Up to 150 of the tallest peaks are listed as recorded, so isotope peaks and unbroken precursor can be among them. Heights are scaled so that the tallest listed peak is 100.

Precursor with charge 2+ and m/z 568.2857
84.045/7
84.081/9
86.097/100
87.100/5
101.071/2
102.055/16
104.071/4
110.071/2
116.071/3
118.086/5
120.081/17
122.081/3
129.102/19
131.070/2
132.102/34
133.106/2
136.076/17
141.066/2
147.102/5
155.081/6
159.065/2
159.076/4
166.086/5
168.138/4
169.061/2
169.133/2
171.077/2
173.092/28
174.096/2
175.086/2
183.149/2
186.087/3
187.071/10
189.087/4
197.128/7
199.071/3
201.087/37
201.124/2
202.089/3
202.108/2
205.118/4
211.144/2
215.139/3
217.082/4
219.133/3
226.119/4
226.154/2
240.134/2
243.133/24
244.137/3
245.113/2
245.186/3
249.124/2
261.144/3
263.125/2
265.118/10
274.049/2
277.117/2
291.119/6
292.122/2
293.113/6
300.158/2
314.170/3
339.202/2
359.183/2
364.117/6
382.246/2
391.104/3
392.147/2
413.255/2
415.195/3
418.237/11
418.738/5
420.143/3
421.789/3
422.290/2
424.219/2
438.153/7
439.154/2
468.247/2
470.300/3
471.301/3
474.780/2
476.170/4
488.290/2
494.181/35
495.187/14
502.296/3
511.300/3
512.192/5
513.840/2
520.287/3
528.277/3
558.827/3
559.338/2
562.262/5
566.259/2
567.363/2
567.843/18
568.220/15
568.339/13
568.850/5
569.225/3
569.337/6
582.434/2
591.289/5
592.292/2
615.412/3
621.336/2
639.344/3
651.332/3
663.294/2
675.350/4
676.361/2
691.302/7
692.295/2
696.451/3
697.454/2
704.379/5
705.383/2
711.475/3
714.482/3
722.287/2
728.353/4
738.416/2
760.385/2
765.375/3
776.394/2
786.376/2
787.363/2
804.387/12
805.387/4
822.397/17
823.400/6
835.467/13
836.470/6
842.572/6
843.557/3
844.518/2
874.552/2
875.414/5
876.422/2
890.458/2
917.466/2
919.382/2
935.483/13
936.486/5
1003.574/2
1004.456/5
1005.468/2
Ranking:
#1 AEIGNKDFEL (prob. 99%)
Modifications: none
Elemental formula: C50H78N12O18
Theoretical neutral mass: 1134.5557 Da
Precursor error: +1.0 ppm
Bond coverage: 7 of 9
Measured neutral mass: 1134.557 Da
Order taken from the database: A1-E2, K6-D7
Peaks accounted for:
immonium E-H2O: 84.045
immonium K-NH3: 84.081
immonium L/I: 86.097
immonium L/I iso1: 87.100
immonium E: 102.055
immonium F: 120.081
y(1): 132.102
y(1) iso1: 133.106
a(2): 173.092
a(2) iso1: 174.096
b(2): 201.087
b(2) iso1: 202.089
y(2)-H2O: 243.133
y(2)-H2O iso1: 244.137
int(FE-CO): 249.124
y(2): 261.144
int(FE): 277.117
b(3): 314.170
int(DFE): 392.147
int(GNKD): 415.195
y(8)++: 468.247
y(5): 651.332
b(7): 728.353
y(6): 765.375
y(7)-H2O: 804.387
y(7)-H2O iso1: 805.387
y(7): 822.397
y(7) iso1: 823.400
b(8): 875.414
b(8) iso1: 876.422
y(8)-H2O: 917.466
y(8): 935.483
y(8) iso1: 936.486
b(9): 1004.456
b(9) iso1: 1005.468

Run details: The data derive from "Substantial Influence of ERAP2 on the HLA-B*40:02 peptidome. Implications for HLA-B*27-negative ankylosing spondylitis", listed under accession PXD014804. Sample source (organism): Homo sapiens. Sample conditions: strain: HMy2.C1R transfected with HLA-B*40:02; material: B lymphoblastoid cells; extract: HLA class I-bound peptides (W6/32 immunoaffinity, acid elution). A protease was not used on the sample before the peptides were measured. Measured on Q Exactive (HCD).